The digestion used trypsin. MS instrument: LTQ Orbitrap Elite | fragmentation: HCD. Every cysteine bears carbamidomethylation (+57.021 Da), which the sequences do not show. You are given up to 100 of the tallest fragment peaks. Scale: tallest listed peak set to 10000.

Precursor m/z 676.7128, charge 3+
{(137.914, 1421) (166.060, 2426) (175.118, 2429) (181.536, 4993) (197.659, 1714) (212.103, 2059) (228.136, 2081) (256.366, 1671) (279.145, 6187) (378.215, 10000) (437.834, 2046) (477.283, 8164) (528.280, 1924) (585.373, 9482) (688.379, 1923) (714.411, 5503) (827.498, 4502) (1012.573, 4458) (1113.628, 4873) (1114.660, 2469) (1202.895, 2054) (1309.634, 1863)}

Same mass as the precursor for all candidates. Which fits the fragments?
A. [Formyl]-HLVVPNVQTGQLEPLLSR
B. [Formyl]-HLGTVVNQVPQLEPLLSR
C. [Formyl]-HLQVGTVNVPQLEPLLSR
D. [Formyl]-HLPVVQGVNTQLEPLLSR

The answer is A, [Formyl]-HLVVPNVQTGQLEPLLSR. b and y ions that find a matching peak: 11 for A, 6 for B, 6 for C and 6 for D.

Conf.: highly likely, 90%
Identified fragments: 175.118 -> y1 | 585.373 -> y5 | 714.411 -> y6 | 827.498 -> y7 | 1012.573 -> y9 | 1113.628 -> y10 | 166.060 -> b1 | 279.145 -> b2 | 378.215 -> b3 | 477.283 -> b4 | 688.379 -> b6 | 528.280 -> b10-H2O²⁺ | 212.103 -> PN internal | 228.136 -> VQ internal